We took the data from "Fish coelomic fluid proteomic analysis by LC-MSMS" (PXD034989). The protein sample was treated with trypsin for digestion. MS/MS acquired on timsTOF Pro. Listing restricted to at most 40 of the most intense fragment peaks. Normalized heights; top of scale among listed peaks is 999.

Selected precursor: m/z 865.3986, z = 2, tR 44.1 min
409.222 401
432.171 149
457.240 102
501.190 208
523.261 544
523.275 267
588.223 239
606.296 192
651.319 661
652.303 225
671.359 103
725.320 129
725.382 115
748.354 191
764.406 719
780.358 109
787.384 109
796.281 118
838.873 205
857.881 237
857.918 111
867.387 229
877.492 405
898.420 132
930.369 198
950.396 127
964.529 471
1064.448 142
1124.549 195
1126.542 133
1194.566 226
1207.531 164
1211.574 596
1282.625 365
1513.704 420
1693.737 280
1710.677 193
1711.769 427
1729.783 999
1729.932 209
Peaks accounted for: y3 = 409.22; y4 = 523.26; y5 = 651.32; y6 = 764.41; y7 = 877.49; y8 = 964.53; y9 = 1124.55; y10 = 1211.57; y10^2+ = 606.30; y11 = 1282.63; y14 = 1513.70; b12 = 1207.53; y10-17 = 1194.57; y14-18^2+ = 748.35; b6-18 = 501.19; b7-18 = 588.22; precursor = 1729.78
What it could be: {"ESSSGASC[Carbamidomethyl]SLLQNAYR": "99%"}
Modified residues: carbamidomethylation on C8
Elemental formula: C69H112N22O28S
Theoretical neutral mass: 1728.7737 Da
Precursor error: +5.2 ppm
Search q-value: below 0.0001
Observed mass: 1728.783 Da
Order not shown by the fragments: E1-S2, S3-G5, A14-R16